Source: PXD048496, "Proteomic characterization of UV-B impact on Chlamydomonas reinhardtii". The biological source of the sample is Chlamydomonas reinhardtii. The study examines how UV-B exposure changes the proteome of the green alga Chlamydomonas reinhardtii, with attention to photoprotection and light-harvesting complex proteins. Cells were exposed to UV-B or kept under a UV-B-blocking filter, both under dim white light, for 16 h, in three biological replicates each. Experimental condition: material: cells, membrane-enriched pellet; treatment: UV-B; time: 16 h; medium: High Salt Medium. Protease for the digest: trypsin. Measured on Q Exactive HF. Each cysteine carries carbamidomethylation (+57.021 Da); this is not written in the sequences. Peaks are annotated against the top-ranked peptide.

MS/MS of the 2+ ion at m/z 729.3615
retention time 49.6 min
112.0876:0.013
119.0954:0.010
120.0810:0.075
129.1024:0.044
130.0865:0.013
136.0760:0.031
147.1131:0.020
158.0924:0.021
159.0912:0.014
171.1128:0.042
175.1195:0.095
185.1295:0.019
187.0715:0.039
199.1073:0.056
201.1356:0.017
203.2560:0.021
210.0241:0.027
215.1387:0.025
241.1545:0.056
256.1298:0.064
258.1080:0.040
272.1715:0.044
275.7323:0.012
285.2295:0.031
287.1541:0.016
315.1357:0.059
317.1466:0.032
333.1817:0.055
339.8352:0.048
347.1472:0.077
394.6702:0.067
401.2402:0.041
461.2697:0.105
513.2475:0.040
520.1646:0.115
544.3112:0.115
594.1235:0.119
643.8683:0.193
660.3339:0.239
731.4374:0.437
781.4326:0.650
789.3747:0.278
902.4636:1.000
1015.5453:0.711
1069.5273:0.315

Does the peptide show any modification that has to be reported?
No reportable modification.

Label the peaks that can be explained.
112.0876 R-17 immonium; 158.0924 y1-17; 175.1195 y1; 187.0715 b2; 315.1357 b3; 660.3339 y6; 789.3747 y7; 902.4636 y8; 1015.5453 y9; 1069.5273 b10

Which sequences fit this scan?
#1 DAQQLLEAAEVDR	probable